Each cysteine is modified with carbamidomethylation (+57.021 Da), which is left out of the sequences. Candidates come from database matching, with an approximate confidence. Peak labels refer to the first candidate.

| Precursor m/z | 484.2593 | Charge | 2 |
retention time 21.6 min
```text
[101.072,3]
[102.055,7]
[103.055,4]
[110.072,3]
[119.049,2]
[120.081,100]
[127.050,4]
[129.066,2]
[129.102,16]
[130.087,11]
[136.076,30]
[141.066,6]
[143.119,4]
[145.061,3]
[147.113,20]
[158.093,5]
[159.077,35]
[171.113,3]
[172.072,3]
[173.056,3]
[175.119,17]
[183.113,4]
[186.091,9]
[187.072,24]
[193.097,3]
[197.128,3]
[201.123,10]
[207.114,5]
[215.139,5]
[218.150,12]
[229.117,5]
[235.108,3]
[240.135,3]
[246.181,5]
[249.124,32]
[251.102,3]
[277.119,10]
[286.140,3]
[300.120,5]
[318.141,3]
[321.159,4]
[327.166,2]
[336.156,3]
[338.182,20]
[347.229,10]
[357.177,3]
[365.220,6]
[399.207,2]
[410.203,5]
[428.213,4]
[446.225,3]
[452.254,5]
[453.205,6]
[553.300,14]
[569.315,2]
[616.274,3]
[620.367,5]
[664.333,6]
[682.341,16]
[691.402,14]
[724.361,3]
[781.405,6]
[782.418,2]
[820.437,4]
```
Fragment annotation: {"102.055": "immonium E", "120.081": "immonium F", "129.102": "y1-H2O+", "130.087": "y1-NH3+", "147.113": "y1+", "215.139": "y4-NH3++", "246.181": "y2+", "249.124": "a2+", "277.119": "b2+", "347.229": "y3+", "620.367": "y6+", "691.402": "y7+", "820.437": "y8+"}
Rank 1: FEASSVTVK (very high, 99%)
Molecular formula: C43H70N10O15 | Calculated mass: 966.5022 Da | Precursor error: +1.9 ppm | Matched intensity: 41% | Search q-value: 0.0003 | Protein: Uncharacterized protein (PTTT1_LOCUS2466, A0A8J9X2L6) | Protein positions: 134-142 | Order taken from the database: S4-V6

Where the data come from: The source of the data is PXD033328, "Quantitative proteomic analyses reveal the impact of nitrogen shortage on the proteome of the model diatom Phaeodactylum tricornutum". The sample was sourced from Phaeodactylum tricornutum. Protease for the digest: trypsin. For these measurements the instrument was Q Exactive HF and fragmentation was done by HCD.